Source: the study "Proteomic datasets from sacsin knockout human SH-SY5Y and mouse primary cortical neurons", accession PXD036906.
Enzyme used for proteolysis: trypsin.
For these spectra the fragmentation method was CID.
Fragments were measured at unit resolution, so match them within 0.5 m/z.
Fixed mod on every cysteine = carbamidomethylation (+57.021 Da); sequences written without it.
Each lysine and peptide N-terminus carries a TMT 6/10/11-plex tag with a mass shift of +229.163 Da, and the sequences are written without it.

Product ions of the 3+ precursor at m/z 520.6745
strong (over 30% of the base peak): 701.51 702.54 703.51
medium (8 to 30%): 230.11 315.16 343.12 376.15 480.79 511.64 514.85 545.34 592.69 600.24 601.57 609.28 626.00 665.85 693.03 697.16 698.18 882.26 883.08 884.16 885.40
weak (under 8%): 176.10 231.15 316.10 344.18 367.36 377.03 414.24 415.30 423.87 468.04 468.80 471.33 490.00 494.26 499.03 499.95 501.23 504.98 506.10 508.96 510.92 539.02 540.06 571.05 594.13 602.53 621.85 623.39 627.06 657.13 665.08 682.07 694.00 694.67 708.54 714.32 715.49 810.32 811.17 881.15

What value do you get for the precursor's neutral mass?
Computed: 1559.002 Da. Method: (m/z − 1.00728) × 3.

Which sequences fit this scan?
  LQENLKK 98%

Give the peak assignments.
315.16	a1
343.12	b1
376.15	y1
377.03	y1 iso1
414.24	b5(2+)
471.33	b2
480.79	y4(2+)
514.85	precursor-H2O(3+)
545.34	y5(2+)
592.69	b6(2+)
600.24	b3
609.28	y6(2+)
714.32	b4
715.49	y2-H2O

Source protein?
(E3-independent) E2 ubiquitin-conjugating enzyme UBE2O (Ube2o, Q6ZPJ3), residues 857 to 863 (other genes whose proteins hold it: 1).

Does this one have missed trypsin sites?
1, after K6.

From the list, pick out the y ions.
y1, y4, y5 and y6.

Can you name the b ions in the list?
b1, b2, b3, b4, b5 and b6.